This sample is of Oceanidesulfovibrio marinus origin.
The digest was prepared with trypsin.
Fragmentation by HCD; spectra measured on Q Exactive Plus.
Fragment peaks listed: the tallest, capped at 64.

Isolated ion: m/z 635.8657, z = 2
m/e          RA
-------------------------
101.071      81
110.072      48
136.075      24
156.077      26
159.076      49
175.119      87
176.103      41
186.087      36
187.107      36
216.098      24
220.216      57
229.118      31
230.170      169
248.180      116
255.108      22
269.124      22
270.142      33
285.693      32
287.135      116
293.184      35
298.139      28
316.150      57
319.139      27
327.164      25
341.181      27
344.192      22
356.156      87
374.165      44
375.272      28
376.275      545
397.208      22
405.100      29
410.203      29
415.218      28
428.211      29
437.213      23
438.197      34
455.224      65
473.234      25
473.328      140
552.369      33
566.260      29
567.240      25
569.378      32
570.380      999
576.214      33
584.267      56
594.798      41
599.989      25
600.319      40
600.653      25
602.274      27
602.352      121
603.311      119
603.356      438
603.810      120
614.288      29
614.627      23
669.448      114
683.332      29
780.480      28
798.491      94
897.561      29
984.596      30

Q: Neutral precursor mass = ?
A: Neutral mass = 2 × (m/z − 1.00728) = 1269.717 Da.

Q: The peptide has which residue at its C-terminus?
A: K (lysine).

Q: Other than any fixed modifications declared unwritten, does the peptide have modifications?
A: Yes. Reportable: a TMT 6/10/11-plex tag on K10.

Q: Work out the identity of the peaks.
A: {"y1 +K[+229.1629]": 376.275, "y2 +P": 473.328, "y3 +P": 570.380, "y4 +V": 669.448, "y5 +E": 798.491, "y6 +V": 897.561, "y7 +S": 984.596, "b2 +TG": 159.076, "b3 +Q": 287.135, "b4 +S": 374.165, "b5 +V": 473.234, "b6 +E": 602.274, "y3-H2O": 552.369, "y5-H2O": 780.480, "b3-H2O": 269.124, "b4-H2O": 356.156, "b5-H2O": 455.224, "b6-H2O": 584.267, "b7-H2O": 683.332, "int. GQ": 186.087, "int. SV": 187.107, "int. QS": 216.098, "int. VE": 229.118, "int. SVE-H2O": 298.139, "int. SVE": 316.150, "int. SVEV": 415.218, "Imm-Q": 101.071, "whole tag": 230.170}

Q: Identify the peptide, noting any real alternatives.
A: TGQSVEVPPK[+229.1629]
Reliability: near certain
Lower-ranked matches: none in contention

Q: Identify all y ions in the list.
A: y1, y2, y3, y4, y5, y6 and y7.